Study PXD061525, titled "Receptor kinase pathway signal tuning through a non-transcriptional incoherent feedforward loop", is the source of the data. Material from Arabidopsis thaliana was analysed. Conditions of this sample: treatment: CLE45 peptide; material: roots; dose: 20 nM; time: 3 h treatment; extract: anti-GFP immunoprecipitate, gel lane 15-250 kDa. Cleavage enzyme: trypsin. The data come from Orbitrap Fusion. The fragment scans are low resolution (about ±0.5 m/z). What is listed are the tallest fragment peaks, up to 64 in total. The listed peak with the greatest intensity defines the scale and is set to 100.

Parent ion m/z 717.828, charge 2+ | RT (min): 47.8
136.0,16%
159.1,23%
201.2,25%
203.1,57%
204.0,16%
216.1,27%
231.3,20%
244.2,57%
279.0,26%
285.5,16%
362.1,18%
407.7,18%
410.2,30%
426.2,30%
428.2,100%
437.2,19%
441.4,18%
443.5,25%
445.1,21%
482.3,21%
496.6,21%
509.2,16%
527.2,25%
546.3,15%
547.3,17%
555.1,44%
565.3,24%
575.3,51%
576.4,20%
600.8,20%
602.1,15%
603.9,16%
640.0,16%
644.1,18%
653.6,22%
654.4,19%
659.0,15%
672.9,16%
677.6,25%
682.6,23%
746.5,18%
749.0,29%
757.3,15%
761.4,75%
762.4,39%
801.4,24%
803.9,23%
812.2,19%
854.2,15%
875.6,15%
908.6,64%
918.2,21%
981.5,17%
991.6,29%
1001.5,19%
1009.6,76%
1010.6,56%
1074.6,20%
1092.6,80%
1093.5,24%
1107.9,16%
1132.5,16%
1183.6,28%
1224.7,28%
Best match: M[Oxidation]MM[Oxidation]TFSVFPSPK (leaning); MM[Oxidation]M[Oxidation]TFSVFPSPK (doubtful)
Measured neutral mass: 1433.641 Da
Marked peaks (first sequence): 428.2 y4, 1009.6 y9, 761.4 y7, 908.6 y8, 244.2 y2, 1010.6 y9 M+1, 575.3 y5, 762.4 y7 M+1, 426.2 b3, 410.2 y4-H2O, 279.0 b2, 527.2 b4, 576.4 y5 M+1, 509.2 b4-H2O